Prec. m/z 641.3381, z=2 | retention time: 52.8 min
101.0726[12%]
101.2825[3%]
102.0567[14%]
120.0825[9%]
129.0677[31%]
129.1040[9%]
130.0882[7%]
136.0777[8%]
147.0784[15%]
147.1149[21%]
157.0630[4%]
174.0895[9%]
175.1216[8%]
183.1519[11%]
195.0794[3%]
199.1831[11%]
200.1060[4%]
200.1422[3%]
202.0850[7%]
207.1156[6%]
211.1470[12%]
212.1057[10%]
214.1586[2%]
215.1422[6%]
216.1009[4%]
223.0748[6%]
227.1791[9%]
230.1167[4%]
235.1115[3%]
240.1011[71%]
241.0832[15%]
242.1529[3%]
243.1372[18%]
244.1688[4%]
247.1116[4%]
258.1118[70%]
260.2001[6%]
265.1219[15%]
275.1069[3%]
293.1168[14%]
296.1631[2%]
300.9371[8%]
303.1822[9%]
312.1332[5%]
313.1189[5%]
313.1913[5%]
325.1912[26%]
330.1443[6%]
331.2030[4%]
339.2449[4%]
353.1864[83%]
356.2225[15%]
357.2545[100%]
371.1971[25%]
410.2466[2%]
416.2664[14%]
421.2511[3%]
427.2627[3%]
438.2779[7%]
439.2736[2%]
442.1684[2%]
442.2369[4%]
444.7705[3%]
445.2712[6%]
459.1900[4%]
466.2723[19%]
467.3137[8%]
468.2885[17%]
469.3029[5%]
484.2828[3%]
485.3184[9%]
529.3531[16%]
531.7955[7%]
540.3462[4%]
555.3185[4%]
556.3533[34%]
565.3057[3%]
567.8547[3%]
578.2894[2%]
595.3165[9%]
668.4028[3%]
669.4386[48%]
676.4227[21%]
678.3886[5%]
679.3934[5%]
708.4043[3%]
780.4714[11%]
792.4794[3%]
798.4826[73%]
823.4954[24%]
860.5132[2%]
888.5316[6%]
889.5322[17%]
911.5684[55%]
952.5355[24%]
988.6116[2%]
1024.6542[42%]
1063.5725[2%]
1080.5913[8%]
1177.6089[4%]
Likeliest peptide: NSQEFFLLQR
ID confidence: 0.90
Modified residues: none; Formula: C58H88N16O17; Monoisotopic mass: 1280.6513 Da; Precursor mass error: +8.0 ppm; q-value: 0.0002; Residues the ladder does not order: N1-S2
Marked peaks: y(1) 175.1216 | y(2) 303.1822 | y(3) 416.2664 | y(4) 529.3531 | y(5) 676.4227 | y(6) 823.4954 | y(7) 952.5355 | y(8) 1080.5913 | b(2) 202.0850 | b(3) 330.1443 | b(4) 459.1900 | y(8)-NH3 1063.5725 | y(8)-H2O^2+ 531.7955 | b(3)-H2O 312.1332 | b(3)-NH3 313.1189 | b(4)-NH3 442.1684 | a(2) 174.0895 | immonium Q 101.0726 | immonium E 102.0567 | immonium F 120.0825
Probable second peptide in the scan: EQLLELAQPLK, charge 2, m/z 641.39; its peaks: y(1) 147.1149 | b(2) 258.1118 | y(2) 260.2001 | y(3) 357.2545 | b(3) 371.1971 | b(4) 484.2828 | y(4) 485.3184 | y(5) 556.3533 | y(6) 669.4386 | y(7) 798.4826 | y(8) 911.5684 | y(9) 1024.6542

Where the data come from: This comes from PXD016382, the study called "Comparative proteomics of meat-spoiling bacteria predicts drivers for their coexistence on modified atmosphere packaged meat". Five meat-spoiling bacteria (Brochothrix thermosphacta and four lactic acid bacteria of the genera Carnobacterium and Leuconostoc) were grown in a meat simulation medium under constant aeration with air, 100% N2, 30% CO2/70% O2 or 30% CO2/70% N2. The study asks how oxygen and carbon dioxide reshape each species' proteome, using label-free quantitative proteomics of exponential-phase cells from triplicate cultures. Conditions of this sample: material: bacterial cells; medium: meat simulation medium; time: exponential growth phase. The enzyme used for digestion was trypsin. Acquired on Q Exactive HF-X with HCD.